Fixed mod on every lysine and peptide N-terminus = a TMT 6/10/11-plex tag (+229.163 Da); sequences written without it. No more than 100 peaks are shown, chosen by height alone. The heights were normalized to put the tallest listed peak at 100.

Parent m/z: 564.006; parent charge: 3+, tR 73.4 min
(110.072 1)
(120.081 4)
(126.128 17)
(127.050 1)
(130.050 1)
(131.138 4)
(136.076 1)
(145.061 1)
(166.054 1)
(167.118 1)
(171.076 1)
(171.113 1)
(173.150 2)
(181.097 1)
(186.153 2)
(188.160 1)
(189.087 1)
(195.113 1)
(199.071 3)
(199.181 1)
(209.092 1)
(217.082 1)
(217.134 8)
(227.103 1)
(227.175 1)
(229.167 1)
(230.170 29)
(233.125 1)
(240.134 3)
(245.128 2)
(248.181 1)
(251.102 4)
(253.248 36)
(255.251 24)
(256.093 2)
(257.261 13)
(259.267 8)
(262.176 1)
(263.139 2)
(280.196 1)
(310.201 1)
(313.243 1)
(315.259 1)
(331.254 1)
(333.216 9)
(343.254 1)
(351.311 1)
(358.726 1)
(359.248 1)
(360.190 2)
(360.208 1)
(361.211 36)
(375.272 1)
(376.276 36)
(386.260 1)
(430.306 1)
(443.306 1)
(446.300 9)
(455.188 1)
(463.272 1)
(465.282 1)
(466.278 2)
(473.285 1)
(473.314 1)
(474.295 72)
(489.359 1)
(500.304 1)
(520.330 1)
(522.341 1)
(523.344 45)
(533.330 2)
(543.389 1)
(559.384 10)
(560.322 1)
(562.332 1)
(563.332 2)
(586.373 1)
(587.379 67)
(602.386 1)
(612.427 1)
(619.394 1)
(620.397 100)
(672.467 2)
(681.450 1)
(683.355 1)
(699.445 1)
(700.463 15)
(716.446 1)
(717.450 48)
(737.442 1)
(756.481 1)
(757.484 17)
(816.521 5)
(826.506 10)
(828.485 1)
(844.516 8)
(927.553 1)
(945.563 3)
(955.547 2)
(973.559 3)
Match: MLIIGSEPPFK (99%)
Mods: only the fixed ones
Monoisotopic mass: 1688.9941 Da
Explained intensity: 81%
Bonds covered: 10 of 10
Organism: Pisum sativum
Order not fixed by the main ion series: none
Assignments:
620.397,y3+
474.295,b2+
587.379,b3+
717.450,y4+
523.344,y2+
376.276,y1+
361.211,b1+
230.170,cleaved tag
757.484,b5+
126.128,reporter
700.463,b4+
559.384,a3+
826.506,b6-H2O+
333.216,a1+
446.300,a2+
217.134,int(PF-CO)
844.516,b6+
816.521,a6+
131.138,reporter
120.081,immonium F
199.071,int(SE-H2O)
945.563,a7+
973.559,b7+
245.128,int(PF)
672.467,a4+
955.547,b7-H2O+
195.113,int(PP)
167.118,int(PP-CO)
127.050,int(GS-H2O)
828.485,y5-H2O+
209.092,int(EP-H2O)
199.181,int(LI-CO)
217.082,int(SE)
602.386,y3-H2O+
145.061,int(GS)
171.113,int(IG)
359.248,y1-NH3+
227.103,int(EP)
227.175,int(LI)
262.176,y2++
189.087,int(SE-CO)

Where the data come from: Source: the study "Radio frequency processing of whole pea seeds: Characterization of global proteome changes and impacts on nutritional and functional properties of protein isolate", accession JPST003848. Sample species: Lathyrus oleraceus subsp. oleraceus. Protein isolate from pea seeds, TMT labelling, fractionation into 8 fractions per plex, LC-MS/MS on Q Exactive. Recorded for this sample: material: seed protein isolate. The digestion used trypsin. Instrument used: Q Exactive.